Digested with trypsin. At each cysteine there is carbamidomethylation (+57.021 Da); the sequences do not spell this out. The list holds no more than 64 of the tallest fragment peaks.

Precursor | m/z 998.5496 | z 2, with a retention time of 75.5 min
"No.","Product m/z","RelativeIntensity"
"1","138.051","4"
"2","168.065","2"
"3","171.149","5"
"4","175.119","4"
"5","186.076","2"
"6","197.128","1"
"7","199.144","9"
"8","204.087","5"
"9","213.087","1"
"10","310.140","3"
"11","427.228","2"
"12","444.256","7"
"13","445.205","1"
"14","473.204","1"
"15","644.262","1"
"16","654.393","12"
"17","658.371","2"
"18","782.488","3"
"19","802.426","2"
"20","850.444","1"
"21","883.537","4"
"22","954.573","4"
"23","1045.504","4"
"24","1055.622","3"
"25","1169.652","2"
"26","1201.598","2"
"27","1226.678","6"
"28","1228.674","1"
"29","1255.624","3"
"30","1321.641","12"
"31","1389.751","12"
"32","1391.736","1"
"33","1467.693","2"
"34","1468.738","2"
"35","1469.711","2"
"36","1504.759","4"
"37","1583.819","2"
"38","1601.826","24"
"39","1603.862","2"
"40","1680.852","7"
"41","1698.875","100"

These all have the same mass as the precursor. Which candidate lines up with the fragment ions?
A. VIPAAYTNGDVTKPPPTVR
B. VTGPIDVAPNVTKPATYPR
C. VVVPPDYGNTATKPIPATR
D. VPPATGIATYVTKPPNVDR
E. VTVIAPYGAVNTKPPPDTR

C = VVVPPDYGNTATKPIPATR. How many b and y ions does each candidate match? 1 for A, 2 for B, 14 for C, 2 for D and 2 for E.

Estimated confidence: secure, 99%
Identified fragments:
- 175.12: y1
- 444.26: y4
- 654.39: y6
- 782.49: y7
- 883.54: y8
- 954.57: y9
- 1055.62: y10
- 1169.65: y11
- 1226.68: y12
- 1389.75: y13
- 1504.76: y14
- 1601.83: y15
- 1698.88: y16
- 199.14: b2
- 427.23: y4-NH3
- 1583.82: y15-H2O
- 1680.85: y16-H2O
- 171.15: a2
- 197.13: VP internal
- 213.09: PD internal
- 310.14: PPD internal
- 473.20: PPDY internal
- 644.26: PPDYGN internal